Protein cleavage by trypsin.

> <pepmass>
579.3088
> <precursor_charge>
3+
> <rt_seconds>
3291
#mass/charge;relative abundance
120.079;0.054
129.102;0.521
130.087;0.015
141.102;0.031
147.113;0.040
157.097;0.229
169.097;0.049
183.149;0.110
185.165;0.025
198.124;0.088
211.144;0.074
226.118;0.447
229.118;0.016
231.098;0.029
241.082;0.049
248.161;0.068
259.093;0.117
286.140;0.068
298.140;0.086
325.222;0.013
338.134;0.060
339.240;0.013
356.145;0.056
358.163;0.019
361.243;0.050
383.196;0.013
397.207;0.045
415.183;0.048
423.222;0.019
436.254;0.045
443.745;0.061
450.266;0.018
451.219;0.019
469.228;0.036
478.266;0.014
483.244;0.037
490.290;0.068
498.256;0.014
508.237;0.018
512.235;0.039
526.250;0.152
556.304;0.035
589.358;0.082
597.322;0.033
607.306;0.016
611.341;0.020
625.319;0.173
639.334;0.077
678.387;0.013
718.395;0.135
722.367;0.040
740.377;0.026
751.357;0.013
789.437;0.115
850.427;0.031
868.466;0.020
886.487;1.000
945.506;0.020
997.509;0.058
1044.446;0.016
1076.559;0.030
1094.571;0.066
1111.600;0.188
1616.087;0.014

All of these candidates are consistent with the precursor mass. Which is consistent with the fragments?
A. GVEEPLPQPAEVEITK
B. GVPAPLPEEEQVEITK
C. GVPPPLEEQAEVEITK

A, sequence GVEEPLPQPAEVEITK.

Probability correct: 99%
Identified fragments:
  129.102 a2
  130.087 y1-NH3
  141.102 int PA-CO
  147.113 y1
  157.097 b2
  169.097 int PA
  183.149 int PL-CO
  198.124 int PQ-CO
  211.144 int PL
  226.118 int PQ
  229.118 int VE
  231.098 int EE-CO
  241.082 int EE-H2O
  248.161 y2
  259.093 int EE
  286.140 b3
  298.140 int PAE
  338.134 int EEP-H2O
  356.145 int EEP
  358.163 int VEE
  361.243 y3
  397.207 int PAEV
  415.183 b4
  436.254 int PLPQ
  443.745 y8++
  469.228 int EEPL
  490.290 y4
  512.235 b5
  526.250 int PAEVE
  556.304 y10++
  589.358 y5
  597.322 a6
  607.306 b6-H2O
  625.319 b6
  639.334 int PAEVEI
  718.395 y6
  722.367 b7
  789.437 y7
  850.427 b8
  886.487 y8
  1094.571 y10-NH3
  1111.600 y10